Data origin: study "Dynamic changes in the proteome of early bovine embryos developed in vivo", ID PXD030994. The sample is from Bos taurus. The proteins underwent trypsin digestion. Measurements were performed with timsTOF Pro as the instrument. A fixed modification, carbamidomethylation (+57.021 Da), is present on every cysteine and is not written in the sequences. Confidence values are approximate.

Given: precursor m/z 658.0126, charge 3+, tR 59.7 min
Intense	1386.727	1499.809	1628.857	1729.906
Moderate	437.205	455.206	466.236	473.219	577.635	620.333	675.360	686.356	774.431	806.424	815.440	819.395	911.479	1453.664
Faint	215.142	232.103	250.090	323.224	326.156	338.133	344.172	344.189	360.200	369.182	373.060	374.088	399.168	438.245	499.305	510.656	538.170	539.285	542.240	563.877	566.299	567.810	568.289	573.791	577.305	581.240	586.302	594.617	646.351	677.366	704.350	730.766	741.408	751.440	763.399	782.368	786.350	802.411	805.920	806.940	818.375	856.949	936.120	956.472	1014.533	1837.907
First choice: EITELFSQLHVSSKPEK, 0.99
Modified residues: none; Chemical formula: C88H142N22O29; Theoretical neutral mass: 1971.0313 Da; Precursor error: -7.8 ppm; Explained intensity: 65%; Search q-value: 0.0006; Observed mass: 1971.016 Da; Order not fixed by the main ion series: E1-I2, S7-L9, S12-K17
Assignments:
mz,ion
1386.727,y12
1729.906,y15
1499.809,y13
1628.857,y14
911.479,y8
620.333,y11^2
675.360,y6
455.206,b4-18
473.219,b4
774.431,y7
806.424,y14-17^2
577.635,y15^3 13C
466.236,int. SQLH
741.408,y13-18^2
577.305,y15^3
856.949,y15-17^2
567.810,y10-18^2
586.302,b5
805.920,y14-18^2
568.289,b5-18